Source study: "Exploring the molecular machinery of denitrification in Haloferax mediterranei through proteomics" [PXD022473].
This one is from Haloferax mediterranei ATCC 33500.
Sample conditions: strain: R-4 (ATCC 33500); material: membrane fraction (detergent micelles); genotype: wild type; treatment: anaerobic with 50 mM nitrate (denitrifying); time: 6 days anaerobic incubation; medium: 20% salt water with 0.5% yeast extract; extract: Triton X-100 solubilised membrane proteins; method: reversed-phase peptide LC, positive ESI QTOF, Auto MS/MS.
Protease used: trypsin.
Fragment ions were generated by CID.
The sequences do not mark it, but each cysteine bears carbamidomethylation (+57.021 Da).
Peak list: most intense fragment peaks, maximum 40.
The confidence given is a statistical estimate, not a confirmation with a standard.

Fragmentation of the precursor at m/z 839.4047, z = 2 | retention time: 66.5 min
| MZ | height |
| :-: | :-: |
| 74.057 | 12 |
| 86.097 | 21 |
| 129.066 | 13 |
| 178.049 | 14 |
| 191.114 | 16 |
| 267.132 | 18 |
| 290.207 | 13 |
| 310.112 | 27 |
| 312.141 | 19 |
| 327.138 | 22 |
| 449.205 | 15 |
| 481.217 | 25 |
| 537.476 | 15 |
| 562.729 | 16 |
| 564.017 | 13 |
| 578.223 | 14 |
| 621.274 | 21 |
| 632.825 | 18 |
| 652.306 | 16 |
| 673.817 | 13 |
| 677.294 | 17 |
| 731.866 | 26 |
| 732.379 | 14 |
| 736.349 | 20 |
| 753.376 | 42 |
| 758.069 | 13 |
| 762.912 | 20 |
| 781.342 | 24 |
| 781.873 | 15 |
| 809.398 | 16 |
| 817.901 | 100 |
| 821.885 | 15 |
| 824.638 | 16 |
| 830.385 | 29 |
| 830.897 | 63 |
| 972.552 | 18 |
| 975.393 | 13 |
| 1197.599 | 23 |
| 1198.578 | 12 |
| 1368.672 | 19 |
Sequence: DGHK[Carbamyl]DVADAFLQYR
Match confidence: 35%
Measured neutral mass: 1676.795 Da
Marked peaks: 1197.599 (y10+); 1368.672 (y11+); 753.376 (y12++); 310.112 (b3+); 481.217 (b4+); 578.223 (b5-H2O+); 677.294 (b6-H2O+); 830.385 (precursor-H2O++); 830.897 (precursor-NH3++); 86.097 (imm(L/I))